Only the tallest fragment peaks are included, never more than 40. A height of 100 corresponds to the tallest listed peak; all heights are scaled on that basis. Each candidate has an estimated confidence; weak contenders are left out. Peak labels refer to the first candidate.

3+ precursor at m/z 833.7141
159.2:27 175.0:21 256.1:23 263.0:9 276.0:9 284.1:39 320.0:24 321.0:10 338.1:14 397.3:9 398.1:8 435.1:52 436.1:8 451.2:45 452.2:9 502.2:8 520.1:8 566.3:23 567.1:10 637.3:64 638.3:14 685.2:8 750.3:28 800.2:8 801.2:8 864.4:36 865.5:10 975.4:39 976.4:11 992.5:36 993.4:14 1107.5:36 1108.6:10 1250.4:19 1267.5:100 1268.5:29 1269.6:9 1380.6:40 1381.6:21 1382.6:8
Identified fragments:
y1 +R	175.0
y2 +Y	338.1
y3 +L	451.2
y4 +D	566.3
y4²⁺	284.1
y5 +A	637.3
y6 +L	750.3
y7 +N	864.4
y8 +Q	992.5
y9 +D	1107.5
y10 +C[Carbamidomethyl]	1267.5
y11 +I	1380.6
b3 +DGF	320.0
b4 +D	435.1
y8-NH3	975.4
y10-NH3	1250.4
a5	520.1
immonium W	159.2
b4 iso1	436.1
y3 iso1	452.2
y4 iso1	567.1
y5 iso1	638.3
y7 iso1	865.5
y8 iso1	993.4
y9 iso1	1108.6
y10 iso1	1268.5
y11 iso1	1381.6
What it could be:
  DGFDISSNPWIC[Carbamidomethyl]DQNLADLYR | 99%
Elemental formula: C109H159N29O37S | Bonds covered: 13 of 20 | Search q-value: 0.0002 | Measured neutral mass: 2498.120 Da

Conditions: Proteins were proteolysed with trypsin. Spectra were acquired by HCD fragmentation. Expect fragment mass errors of up to 0.5 m/z.